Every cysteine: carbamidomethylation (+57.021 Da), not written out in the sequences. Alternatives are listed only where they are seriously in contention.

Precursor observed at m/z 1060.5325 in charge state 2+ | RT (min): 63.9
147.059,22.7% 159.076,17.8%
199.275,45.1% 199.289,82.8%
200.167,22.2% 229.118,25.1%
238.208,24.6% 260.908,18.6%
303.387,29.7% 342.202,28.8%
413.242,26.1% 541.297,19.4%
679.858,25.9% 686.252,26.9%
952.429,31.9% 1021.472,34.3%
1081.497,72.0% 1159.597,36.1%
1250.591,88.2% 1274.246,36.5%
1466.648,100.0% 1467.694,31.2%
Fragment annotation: 952.429 y(10), 1250.591 y(14), 1466.648 y(16) +SE, 229.118 b(2) +DL, 342.202 b(3) +I, 413.242 b(4) +A, 541.297 b(6) +AG
Call: DLIAAGLSEGIGAGDTATTGSSR, 90%
Modifications: none | Precursor error: +5.3 ppm | Matched intensity: 38% | Bond coverage: 7 of 22 | Observed mass: 2119.050 Da | Residues the ladder does not order: D1-L2, A5-G6, S8-E9, G10-A13, G14-R23

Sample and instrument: Sample origin: Schistosoma mansoni. Sample conditions: material: esophageal fragment of adult worm; time: adult, 45 days after mouse infection. Peptides were produced with trypsin as the protease. The mass spectrometer was Q Exactive HF.